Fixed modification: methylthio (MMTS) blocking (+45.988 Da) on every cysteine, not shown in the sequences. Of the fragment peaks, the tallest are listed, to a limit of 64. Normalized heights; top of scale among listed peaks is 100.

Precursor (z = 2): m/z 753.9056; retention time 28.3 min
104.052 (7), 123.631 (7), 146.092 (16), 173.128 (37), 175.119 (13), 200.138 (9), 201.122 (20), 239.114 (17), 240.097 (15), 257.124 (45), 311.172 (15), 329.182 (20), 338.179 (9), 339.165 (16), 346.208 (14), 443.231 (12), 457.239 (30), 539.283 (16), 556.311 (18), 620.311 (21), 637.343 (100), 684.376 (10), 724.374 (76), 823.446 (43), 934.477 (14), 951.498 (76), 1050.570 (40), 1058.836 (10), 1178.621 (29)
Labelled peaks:
175.119 → y1 +R
443.231 → y4 +GPN
637.343 → y6 +PP
724.374 → y7 +S
823.446 → y8 +V
951.498 → y9 +Q
1050.570 → y10 +V
1178.621 → y11 +Q
201.122 → b2 +SL
329.182 → b3 +Q
457.239 → b4 +Q
556.311 → b5 +V
684.376 → b6 +Q
620.311 → y6-17
934.477 → y9-17
311.172 → b3-18
539.283 → b5-17
173.128 → a2
257.124 → internal QQ
339.165 → internal SPPG
Leading candidate: SLQQVQVSPPGPNR
Conf.: secure
Other candidates: none in contention
Mods: none
Formula: C64H107N21O21
Precursor mass error: +1.1 ppm
Backbone bonds with an ion: 9 of 13
Protein match: Endocuticle structural glycoprotein SgAbd-2-like (LOC103508942, A0A1S3D0P3)
Protein positions: 123-136
Measured neutral mass: 1505.797 Da
Residues whose order the peaks leave open: S1-L2, G11-N13

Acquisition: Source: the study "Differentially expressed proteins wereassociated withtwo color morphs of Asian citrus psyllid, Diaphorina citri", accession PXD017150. The sample derives from Diaphorina citri. Peptides were produced with trypsin as the protease. Instrument of acquisition: Q Exactive.